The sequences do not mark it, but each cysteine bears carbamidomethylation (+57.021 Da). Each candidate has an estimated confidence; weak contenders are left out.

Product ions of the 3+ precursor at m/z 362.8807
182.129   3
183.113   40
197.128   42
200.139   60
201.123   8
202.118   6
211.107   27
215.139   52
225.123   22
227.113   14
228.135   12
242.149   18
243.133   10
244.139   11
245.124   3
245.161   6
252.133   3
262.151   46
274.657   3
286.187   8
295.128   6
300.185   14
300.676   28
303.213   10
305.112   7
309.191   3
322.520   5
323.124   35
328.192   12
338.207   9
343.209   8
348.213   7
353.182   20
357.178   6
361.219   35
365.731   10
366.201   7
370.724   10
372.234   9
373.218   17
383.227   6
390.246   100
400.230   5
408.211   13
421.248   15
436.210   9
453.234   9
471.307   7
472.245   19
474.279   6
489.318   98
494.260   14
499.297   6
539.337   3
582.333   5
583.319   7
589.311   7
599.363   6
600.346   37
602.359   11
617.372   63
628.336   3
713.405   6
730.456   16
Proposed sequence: NLELQVSRK
How sure: 0.99
Mods: none
Calculated mass: 1085.6193 Da
Mass error: +0.9 ppm
Intensity explained: 61%
Bonds covered: 6 of 8
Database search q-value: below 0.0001
Protein: Uncharacterized protein (LMXM_23_0080, E9AW08)
Neutral mass: 1085.620 Da
Order not shown by the fragments: N1-L2, R8-K9
Matched peaks: 200.139 a2; 211.107 b2-NH3; 215.139 internal-LE-CO; 225.123 internal-LE-H2O; 228.135 b2; 242.149 internal-LQ; 243.133 internal-LE; 244.139 internal-SR; 245.161 y4 2+; 286.187 y2-NH3; 300.185 y5-H2O 2+; 300.676 y5-NH3 2+; 303.213 y2; 309.191 y5 2+; 343.209 internal-VSR; 357.178 b3; 365.731 y6 2+; 372.234 y3-H2O; 373.218 y3-NH3; 390.246 y3; 421.248 y7-H2O 2+; 453.234 b4-NH3; 471.307 y4-H2O; 489.318 y4; 599.363 y5-H2O; 600.346 y5-NH3; 617.372 y5; 730.456 y6

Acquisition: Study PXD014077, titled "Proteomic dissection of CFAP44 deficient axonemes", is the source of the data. Material from Leishmania mexicana MHOM/GT/2001/U1103 was analysed. Recorded for this sample: strain: MHOM/GT/2001/U1103 Cas9 T7; material: flagellar skeletons (axonemes) of promastigotes; genotype: parental (Cas9 T7); extract: detergent- and salt-insoluble flagellar skeleton fraction. The proteins had been digested by trypsin. The instrument was Q Exactive, and the fragmentation method was HCD.